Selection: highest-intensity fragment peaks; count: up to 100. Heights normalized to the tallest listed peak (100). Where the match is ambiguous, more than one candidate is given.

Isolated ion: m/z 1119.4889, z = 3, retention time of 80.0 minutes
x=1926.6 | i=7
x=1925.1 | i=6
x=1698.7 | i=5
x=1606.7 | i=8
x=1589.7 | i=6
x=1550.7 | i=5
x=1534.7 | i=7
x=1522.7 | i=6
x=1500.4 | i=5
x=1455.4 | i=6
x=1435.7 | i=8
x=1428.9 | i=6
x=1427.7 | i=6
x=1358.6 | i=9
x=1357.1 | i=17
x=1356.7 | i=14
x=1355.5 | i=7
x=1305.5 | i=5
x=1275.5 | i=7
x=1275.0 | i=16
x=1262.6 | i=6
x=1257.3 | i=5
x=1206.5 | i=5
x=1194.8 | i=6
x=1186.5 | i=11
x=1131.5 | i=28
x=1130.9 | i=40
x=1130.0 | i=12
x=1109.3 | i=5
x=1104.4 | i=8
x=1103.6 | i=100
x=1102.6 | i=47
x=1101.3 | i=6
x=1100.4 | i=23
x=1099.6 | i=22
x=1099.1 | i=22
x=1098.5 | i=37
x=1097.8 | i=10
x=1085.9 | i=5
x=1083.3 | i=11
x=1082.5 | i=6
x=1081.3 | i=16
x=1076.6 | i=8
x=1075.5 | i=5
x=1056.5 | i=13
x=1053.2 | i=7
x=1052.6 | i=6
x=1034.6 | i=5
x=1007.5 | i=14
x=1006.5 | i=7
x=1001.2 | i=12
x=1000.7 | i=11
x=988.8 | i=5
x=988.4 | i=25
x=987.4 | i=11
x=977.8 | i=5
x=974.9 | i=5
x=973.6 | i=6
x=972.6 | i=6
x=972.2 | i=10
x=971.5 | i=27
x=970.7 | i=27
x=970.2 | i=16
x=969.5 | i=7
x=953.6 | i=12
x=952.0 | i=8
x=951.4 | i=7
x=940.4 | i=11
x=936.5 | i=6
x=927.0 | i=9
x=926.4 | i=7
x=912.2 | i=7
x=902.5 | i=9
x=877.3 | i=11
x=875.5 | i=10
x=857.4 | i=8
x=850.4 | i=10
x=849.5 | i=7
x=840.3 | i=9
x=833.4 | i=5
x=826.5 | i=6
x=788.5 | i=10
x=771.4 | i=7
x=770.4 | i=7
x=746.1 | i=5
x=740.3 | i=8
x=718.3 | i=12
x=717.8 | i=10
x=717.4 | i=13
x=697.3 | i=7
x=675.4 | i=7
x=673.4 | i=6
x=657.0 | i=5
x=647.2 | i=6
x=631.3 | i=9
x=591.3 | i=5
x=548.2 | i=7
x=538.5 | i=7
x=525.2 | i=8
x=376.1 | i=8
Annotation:
ion	m/z
y13 2+	717.4
y14 +T	1534.7
y21 2+	1130.0
y28 2+	1606.7
b6	647.2
b8 +YC[Carbamidomethyl]	970.2
b9 +Q	1098.5
b16 2+	912.2
b24 2+	1357.1
b11-NH3	1275.5
b17-H2O 2+ or b8-NH3	953.6
b9-NH3 or y20 2+	1081.3
Putative peptide: GSDVC[Carbamidomethyl]QYC[Carbamidomethyl]QPPTIVGC[Carbamidomethyl]TPPGKDM[Oxidation]FENPTGK
Conf.: fairly confident
Precursor mass error: -5.0 ppm; Bonds covered: 7 of 29; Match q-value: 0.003; Precursor neutral mass: 3355.445 Da; Residues whose order the peaks leave open: G1-S2, D3-Q6, Y7-C8, P10-C16, P18-F24, E25-K30

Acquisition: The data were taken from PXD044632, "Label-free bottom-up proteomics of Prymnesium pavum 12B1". The sample derives from Prymnesium parvum. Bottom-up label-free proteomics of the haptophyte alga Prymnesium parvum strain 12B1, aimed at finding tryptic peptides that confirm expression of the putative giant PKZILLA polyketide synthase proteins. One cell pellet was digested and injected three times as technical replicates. Experimental condition: strain: 12B1; material: lyophilized cell pellet; extract: tryptic peptides (urea/SDS lysate). Proteolytic enzyme: trypsin. Instrument = Orbitrap Fusion; fragmentation = CID. Fragment m/z values are accurate only to about 0.5.